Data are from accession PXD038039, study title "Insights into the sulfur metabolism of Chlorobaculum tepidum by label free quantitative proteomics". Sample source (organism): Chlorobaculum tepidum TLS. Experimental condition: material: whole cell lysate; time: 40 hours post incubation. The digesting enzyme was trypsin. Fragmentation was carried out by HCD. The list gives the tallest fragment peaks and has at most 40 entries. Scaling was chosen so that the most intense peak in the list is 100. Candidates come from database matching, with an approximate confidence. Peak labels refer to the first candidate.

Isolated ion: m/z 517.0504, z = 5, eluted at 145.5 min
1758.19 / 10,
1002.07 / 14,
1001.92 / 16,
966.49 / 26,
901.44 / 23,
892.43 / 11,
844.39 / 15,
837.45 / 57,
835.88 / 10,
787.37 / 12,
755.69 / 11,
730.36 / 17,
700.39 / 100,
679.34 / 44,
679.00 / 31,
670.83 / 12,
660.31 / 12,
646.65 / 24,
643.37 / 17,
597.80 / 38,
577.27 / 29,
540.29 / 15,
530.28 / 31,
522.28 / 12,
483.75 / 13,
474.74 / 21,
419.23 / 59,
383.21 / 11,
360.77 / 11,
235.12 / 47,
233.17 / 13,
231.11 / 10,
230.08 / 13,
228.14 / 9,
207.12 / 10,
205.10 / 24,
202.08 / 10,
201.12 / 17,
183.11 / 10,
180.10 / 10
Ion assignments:
| m/z | ion |
|---|---|
| 383.21 | y3 |
| 530.28 | y4 |
| 643.37 | y5 |
| 700.39 | y6 |
| 837.45 | y7 |
| 419.23 | y7^2+ |
| 966.49 | y8 |
| 483.75 | y8^2+ |
| 540.29 | y9^2+ |
| 597.80 | y10^2+ |
| 679.34 | y11^2+ |
| 787.37 | y13^2+ |
| 844.39 | y14^2+ |
| 646.65 | y16^3+ |
| 679.00 | y17^3+ |
| 205.10 | b2 |
| 474.74 | y8-H2O^2+ |
| 835.88 | y14-NH3^2+ |
| 202.08 | internal ND-CO |
| 207.12 | internal PH-CO |
| 228.14 | internal IN |
| 230.08 | internal ND |
| 235.12 | internal PH |
| 577.27 | internal PHLND |
Top candidate: GFINDPHLNDTYDIEHGLFHAR
Assignment confidence: secure, 99%
PTMs: none; Elemental formula: C116H165N33O35; Calculated mass: 2580.2146 Da; Mass error: +0.4 ppm; Share of listed intensity explained: 76%; Bonds covered: 14 of 21; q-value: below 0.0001; Protein's organism: Chlorobaculum tepidum